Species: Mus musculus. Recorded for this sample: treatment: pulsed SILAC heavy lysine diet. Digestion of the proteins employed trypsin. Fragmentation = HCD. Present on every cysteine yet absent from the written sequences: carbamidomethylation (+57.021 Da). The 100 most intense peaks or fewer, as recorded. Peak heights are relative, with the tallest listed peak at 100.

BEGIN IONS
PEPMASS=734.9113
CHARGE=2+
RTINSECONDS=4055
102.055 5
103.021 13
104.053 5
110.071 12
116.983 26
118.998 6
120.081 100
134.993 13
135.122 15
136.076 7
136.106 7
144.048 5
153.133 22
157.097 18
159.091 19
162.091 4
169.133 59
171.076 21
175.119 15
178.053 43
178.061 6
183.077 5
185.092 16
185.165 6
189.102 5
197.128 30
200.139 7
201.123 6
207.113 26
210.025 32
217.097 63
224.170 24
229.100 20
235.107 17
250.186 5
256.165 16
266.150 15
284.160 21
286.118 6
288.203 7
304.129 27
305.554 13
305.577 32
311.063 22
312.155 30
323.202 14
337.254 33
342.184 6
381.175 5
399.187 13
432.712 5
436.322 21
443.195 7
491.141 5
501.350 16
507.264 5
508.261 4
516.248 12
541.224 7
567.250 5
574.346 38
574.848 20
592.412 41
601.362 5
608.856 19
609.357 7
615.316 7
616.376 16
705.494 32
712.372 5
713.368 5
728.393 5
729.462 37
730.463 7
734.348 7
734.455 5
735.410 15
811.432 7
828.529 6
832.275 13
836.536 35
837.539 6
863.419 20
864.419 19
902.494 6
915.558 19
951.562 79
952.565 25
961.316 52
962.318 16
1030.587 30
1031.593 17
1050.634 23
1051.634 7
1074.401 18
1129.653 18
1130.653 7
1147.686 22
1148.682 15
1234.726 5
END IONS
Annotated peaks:
153.133	y1 +K(+6.02)
224.170	y2 +A
337.254	y3 +L
436.322	y4 +V
592.412	y6 +GV
705.494	y7 +L
836.536	y8 +M
951.562	y9 +D
1050.634	y10 +V
1147.686	y11 +P
574.346	y11^2
1234.726	y12 +S
235.107	b2 +FS
135.122	y1-H2O
136.106	y1-NH3
608.856	y12-H2O^2
217.097	b2-H2O
304.129	b3-H2O
207.113	a2
256.165	int. GVV
266.150	int. SPV-H2O
284.160	int. SPV
312.155	int. PVD
399.187	int. SPVD
443.195	int. PVDM
104.053	M immonium
120.081	F immonium
574.848	y11^2 M+1
609.357	y12-H2O^2 M+1
837.539	y8 M+1
952.565	y9 M+1
1051.634	y10 M+1
1148.682	y11 M+1
Match: FSSPVDMLGVVLAK(+6.02)
Estimated confidence: 0.99
Modified residues: a heavy SILAC label on K14; Chemical formula: C61[13C]6H111N15O19S; Theoretical neutral mass: 1467.8103 Da; Precursor mass error: -1.5 ppm; Explained intensity: 47%; Taxon: Mus musculus